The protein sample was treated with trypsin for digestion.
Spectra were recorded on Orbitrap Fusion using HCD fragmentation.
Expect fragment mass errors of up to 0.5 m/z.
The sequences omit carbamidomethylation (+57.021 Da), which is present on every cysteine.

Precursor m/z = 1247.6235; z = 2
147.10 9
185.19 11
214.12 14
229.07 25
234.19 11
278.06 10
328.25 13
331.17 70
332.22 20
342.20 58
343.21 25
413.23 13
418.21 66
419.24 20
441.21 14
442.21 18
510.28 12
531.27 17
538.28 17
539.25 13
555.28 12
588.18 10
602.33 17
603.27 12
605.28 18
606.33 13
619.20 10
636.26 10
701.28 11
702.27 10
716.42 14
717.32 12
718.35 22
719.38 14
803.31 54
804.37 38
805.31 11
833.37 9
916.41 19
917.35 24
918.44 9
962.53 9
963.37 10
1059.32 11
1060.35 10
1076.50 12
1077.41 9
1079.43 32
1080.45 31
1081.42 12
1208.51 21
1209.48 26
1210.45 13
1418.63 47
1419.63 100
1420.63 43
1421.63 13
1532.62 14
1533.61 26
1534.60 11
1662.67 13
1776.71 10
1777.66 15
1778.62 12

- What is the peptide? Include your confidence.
  IDIVNYDENPIEYISNALSPSK
Assignment confidence: 99%
Could also be: none found

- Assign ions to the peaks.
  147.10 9 y1
185.19 11 n/a
214.12 14 n/a
229.07 25 b2
234.19 11 y2
278.06 10 n/a
328.25 13 n/a
331.17 70 y3
332.22 20 n/a
342.20 58 b3
343.21 25 n/a
413.23 13 a4
418.21 66 y4
419.24 20 y4 13C
441.21 14 b4
442.21 18 n/a
510.28 12 n/a
531.27 17 y5
538.28 17 b5-NH3
539.25 13 n/a
555.28 12 b5
588.18 10 n/a
602.33 17 y6
603.27 12 n/a
605.28 18 y11^2+
606.33 13 n/a
619.20 10 n/a
636.26 10 n/a
701.28 11 b6-NH3
702.27 10 n/a
716.42 14 y7
717.32 12 n/a
718.35 22 b6
719.38 14 b6 13C
803.31 54 y8
804.37 38 n/a
805.31 11 n/a
833.37 9 b7
916.41 19 y9
917.35 24 n/a
918.44 9 n/a
962.53 9 b8
963.37 10 n/a
1059.32 11 b9-NH3
1060.35 10 n/a
1076.50 12 b9
1077.41 9 b9 13C
1079.43 32 y10
1080.45 31 n/a
1081.42 12 n/a
1208.51 21 y11
1209.48 26 n/a
1210.45 13 n/a
1418.63 47 y13
1419.63 100 n/a
1420.63 43 n/a
1421.63 13 n/a
1532.62 14 y14
1533.61 26 n/a
1534.60 11 n/a
1662.67 13 n/a
1776.71 10 y16
1777.66 15 n/a
1778.62 12 n/a

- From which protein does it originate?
  Transcription termination/antitermination protein NusA (nusA, D6GRW9), residues 301 to 322.

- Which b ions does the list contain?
  b2, b3, b4, b5, b6, b7, b8 and b9.

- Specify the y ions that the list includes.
  y1, y2, y3, y4, y5, y6, y7, y8, y9, y10, y11, y13, y14 and y16.

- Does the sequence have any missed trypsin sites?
  No, none.